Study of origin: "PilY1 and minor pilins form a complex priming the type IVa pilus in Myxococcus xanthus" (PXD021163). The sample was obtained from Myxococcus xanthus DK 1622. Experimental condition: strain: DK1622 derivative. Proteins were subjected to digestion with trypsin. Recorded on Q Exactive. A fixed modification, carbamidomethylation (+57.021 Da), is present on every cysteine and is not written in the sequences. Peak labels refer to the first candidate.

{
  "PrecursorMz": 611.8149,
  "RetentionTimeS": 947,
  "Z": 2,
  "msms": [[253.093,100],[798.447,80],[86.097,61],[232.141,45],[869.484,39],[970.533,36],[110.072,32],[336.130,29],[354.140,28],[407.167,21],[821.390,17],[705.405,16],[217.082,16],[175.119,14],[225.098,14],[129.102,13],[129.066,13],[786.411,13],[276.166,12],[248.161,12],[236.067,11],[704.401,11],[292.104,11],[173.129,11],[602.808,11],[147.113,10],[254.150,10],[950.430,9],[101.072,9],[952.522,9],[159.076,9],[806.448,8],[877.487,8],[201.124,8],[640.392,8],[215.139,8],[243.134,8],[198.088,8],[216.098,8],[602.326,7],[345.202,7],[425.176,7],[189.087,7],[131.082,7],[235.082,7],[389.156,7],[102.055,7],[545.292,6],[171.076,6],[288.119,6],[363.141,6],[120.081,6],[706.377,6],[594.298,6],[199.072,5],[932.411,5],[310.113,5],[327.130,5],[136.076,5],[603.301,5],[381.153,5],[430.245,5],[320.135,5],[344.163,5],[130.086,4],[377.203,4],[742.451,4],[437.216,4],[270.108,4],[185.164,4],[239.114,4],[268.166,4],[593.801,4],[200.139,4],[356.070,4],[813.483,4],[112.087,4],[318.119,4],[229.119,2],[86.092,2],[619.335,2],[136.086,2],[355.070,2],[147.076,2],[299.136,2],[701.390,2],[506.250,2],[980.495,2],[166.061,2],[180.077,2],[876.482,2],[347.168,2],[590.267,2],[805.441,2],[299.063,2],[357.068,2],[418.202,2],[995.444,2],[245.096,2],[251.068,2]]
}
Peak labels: imm L/I = 86.097; imm H = 110.072; imm R-NH3 = 112.087; y1 = 175.119; a2 = 225.098; y2 = 232.141; b2-H2O = 235.082; int(HT) = 239.114; b2 = 253.093; int(APV) = 268.166; b3-H2O = 336.130; y3 = 347.168; b3 = 354.140; b4-H2O = 407.167; y4 = 418.202; b4 = 425.176; y11-H2O++ = 545.292; y6 = 602.326; prec-H2O++ = 602.808; prec-NH3++ = 603.301; y7 = 701.390; y8 = 798.447; y9 = 869.484; y10-H2O = 952.522; y10 = 970.533
Call: DHTAPVALADGR - 99%
Modified residues: none | Elemental formula: C51H83N17O18 | Monoisotopic mass: 1221.6102 Da | Bonds covered: 9 of 11 | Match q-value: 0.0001 | From protein: TolB protein protein (MXAN_2422, Q1D9N1) | Location: 723-734 | Species: Myxococcus xanthus | Residues whose order the peaks leave open: D1-H2, A7-L8